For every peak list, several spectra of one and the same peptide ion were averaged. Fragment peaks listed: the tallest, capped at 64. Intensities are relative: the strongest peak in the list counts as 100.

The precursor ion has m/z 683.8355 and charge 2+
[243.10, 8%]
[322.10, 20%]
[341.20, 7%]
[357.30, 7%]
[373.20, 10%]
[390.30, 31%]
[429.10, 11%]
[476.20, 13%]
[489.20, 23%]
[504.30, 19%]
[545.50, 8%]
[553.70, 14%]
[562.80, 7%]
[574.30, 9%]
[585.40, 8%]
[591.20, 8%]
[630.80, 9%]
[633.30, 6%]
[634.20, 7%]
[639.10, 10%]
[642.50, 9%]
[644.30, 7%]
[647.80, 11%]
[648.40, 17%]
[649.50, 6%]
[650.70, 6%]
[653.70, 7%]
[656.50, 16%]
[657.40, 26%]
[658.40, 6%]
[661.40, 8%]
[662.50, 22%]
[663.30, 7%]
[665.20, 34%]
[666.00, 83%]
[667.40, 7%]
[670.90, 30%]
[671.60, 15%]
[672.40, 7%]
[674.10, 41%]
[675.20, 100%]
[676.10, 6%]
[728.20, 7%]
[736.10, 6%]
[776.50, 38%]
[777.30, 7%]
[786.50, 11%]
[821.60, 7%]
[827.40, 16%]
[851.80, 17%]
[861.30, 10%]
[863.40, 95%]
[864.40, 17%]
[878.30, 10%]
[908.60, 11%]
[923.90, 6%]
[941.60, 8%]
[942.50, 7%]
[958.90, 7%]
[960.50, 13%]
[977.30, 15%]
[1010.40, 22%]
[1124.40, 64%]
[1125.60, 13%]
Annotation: 390.30 -> y3 +NEK, 489.20 -> y4 +V, 776.50 -> y6 +TW, 863.40 -> y7 +S, 1010.40 -> y8 +F, 1124.40 -> y9 +N, 562.80 -> y9(2+), 243.10 -> b2 +LE, 357.30 -> b3 +N, 504.30 -> b4 +F, 591.20 -> b5 +S, 878.30 -> b7 +TW, 977.30 -> b8 +V, 373.20 -> y3-NH3, 574.30 -> b5-NH3, 861.30 -> b7-NH3, 960.50 -> b8-NH3, 476.20 -> a4, 864.40 -> y7 isotope, 1125.60 -> y9 isotope
First choice: LENFSTWVNEK 0.99
Mods: none | Explained intensity: 39% | Species: Schizosaccharomyces pombe | Order taken from the database: L1-E2, T6-W7, N9-K11

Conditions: This one is from Schizosaccharomyces pombe. These are CID spectra. Fragment m/z values are accurate only to about 0.5.